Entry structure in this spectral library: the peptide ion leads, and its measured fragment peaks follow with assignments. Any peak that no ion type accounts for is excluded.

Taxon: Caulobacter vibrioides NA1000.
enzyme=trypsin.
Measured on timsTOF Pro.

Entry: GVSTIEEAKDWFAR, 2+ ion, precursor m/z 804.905
327.166[84] (b4-H2O+)
345.176[42] (b4+)
393.225[28] (y3+)
431.213[11] (internal STIE)
440.250[28] (b5-H2O+)
458.261[23] (b5+)
567.273[11] (y9-H2O++)
569.302[12] (b6-H2O+)
576.282[24] (y9++)
579.306[119] (y4+)
587.302[14] (b6+)
683.341[37] (y11++)
694.331[70] (y5+)
716.357[11] (b7+)
822.427[69] (y6+)
893.456[78] (y7+)
1022.505[68] (y8+)
1030.503[20] (b10+)
1133.531[12] (y9-H2O+)
1151.548[135] (y9+)
1216.594[12] (b11+)
1264.626[79] (y10+)
1434.702[18] (b13+)
1452.710[189] (y12+)
1608.802[999] (parent+)
Chance of being right: 99%

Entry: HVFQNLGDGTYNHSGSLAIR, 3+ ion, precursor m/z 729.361
237.133[221] (b2+)
286.140[151] (internal LGD)
366.193[114] (b3-H2O+)
384.199[108] (b3+)
390.176[44] (internal FQN)
559.367[46] (y5+)
609.273[44] (b5-NH3+)
616.376[227] (y6+)
687.336[56] (y13-NH3++)
695.846[40] (y13++)
703.409[392] (y7+)
723.359[72] (parent-H2O+++)
785.840[43] (b14++)
840.469[136] (y8+)
911.442[69] (b8+)
1257.619[109] (y12-H2O+)
1447.703[193] (y14+)
1674.824[159] (y16+)
1784.848[82] (y17-H2O+)
1898.876[59] (b18+)
1949.944[999] (y18+)
2048.999[166] (y19+)
Chance of being right: 99%

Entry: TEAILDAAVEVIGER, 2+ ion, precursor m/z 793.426
231.098[210] (b2+)
284.122[48] (b3-H2O+)
302.134[747] (b3+)
361.182[295] (y3+)
397.207[66] (b4-H2O+)
413.239[71] (internal AILD)
415.218[539] (b4+)
510.286[70] (b5-H2O+)
573.334[175] (y5+)
696.356[265] (b7-H2O+)
702.376[314] (y6+)
714.371[130] (b7+)
785.401[243] (b8+)
801.448[821] (y7+)
872.483[572] (y8+)
943.525[565] (y9+)
1041.528[50] (y10-NH3+)
1058.552[999] (y10+)
1171.633[668] (y11+)
Chance of being right: 99%

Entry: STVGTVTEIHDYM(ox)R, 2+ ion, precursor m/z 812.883
380.197[33] (internal EIH)
428.214[254] (b5-H2O+)
446.227[73] (b5+)
485.214[150] (y3+)
527.284[126] (b6-H2O+)
600.244[220] (y4+)
631.798[33] (y10-H2O++)
640.803[106] (y10++)
669.319[65] (y11++)
737.302[62] (y5+)
850.380[40] (y6+)
870.465[111] (b9-H2O+)
979.429[104] (y7+)
980.429[122] (y7+ isotope)
1016.478[39] (y8-CH4SO+)
1080.484[278] (y8+)
1140.564[66] (b11+)
1624.767[999] (parent+)
Chance of being right: 99%